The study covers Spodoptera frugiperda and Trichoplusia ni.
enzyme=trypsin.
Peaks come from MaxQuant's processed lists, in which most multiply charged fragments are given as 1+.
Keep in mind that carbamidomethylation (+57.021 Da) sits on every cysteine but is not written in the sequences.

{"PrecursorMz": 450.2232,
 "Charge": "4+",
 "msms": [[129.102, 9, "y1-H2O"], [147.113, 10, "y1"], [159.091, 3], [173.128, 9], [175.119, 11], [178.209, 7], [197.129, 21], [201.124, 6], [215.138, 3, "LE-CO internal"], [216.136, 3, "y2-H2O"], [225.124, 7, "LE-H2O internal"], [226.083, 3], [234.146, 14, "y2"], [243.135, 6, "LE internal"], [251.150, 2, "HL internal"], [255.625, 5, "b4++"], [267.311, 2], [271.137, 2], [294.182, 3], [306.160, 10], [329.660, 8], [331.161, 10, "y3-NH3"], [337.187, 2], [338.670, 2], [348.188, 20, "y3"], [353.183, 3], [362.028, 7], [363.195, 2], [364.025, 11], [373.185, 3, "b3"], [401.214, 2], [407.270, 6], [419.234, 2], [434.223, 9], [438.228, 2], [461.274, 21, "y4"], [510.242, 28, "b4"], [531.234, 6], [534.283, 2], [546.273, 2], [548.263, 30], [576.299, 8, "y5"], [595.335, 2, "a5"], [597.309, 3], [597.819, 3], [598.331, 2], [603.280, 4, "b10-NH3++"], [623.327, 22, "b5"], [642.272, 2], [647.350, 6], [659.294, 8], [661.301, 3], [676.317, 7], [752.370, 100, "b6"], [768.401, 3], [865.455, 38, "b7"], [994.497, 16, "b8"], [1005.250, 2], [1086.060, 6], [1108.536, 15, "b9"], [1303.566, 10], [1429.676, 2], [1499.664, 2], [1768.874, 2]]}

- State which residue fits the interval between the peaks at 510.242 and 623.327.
  The interval measures 113.085 and matches leucine or isoleucine (L/I), residue mass 113.084.

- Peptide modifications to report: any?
  The answer is no.

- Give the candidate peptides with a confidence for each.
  {"RSEHLELENNDLNSK": "secure"}

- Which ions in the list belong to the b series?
  b3, b4, b5, b6, b7, b8 and b9.